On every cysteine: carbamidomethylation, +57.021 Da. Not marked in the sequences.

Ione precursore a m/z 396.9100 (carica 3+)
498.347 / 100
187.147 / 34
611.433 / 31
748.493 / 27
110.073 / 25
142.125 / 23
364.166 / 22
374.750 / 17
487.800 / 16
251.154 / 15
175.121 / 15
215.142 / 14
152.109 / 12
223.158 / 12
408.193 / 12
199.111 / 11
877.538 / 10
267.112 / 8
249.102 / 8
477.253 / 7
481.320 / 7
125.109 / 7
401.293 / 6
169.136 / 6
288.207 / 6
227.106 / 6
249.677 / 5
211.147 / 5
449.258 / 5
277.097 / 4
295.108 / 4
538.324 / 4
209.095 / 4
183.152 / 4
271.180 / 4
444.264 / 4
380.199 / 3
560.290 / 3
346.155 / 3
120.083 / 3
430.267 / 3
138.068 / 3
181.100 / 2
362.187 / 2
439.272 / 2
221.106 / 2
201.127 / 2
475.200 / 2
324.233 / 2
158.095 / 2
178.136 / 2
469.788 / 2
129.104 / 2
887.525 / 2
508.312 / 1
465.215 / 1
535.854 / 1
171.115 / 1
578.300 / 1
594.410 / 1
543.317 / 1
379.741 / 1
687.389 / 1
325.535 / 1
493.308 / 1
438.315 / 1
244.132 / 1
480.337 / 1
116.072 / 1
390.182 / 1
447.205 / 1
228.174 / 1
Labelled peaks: 175.12 [y1 +R], 288.21 [y2 +L], 401.29 [y3 +L], 498.35 [y4 +P], 249.68 [y4++], 611.43 [y5 +L], 748.49 [y6 +H], 374.75 [y6++], 877.54 [y7 +E], 439.27 [y7++], 487.80 [y8++ +P], 325.54 [y8+++], 538.32 [y9++ +T], 215.14 [b2 +LT], 578.30 [b5 +PEH], 158.10 [y1-NH3], 271.18 [y2-NH3], 480.34 [y4-H2O], 481.32 [y4-NH3], 594.41 [y5-NH3], 430.27 [y7-H2O++], 560.29 [b5-H2O], 187.15 [a2], 171.12 [int(TP-CO)], 181.10 [int(TP-H2O)], 183.15 [int(LP-CO)], 199.11 [int(TP)], 209.10 [int(PE-H2O)], 211.15 [int(LP)], 223.16 [int(HL-CO)], 227.11 [int(PE)], 249.10 [int(EH-H2O)], 251.15 [int(HL)], 267.11 [int(EH)], 324.23 [int(LPL)], 346.16 [int(PEH-H2O)], 362.19 [int(EHL-H2O)], 364.17 [int(PEH)], 380.20 [int(EHL)], 465.22 [int(TPEH)], 477.25 [int(PEHL)], 687.39 [int(PEHLPL)], 110.07 [H immonium]
Interpretation: LTPEHLPLLR
ID confidence: near certain
Elemental formula: C55H93N15O14
Monoisotopic mass: 1187.7026 Da
Cleavages seen: 9 of 9
Species: Homo sapiens
Residues whose order the peaks leave open: none

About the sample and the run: In terms of species, the sample is from Homo sapiens. The data were collected using HCD fragmentation.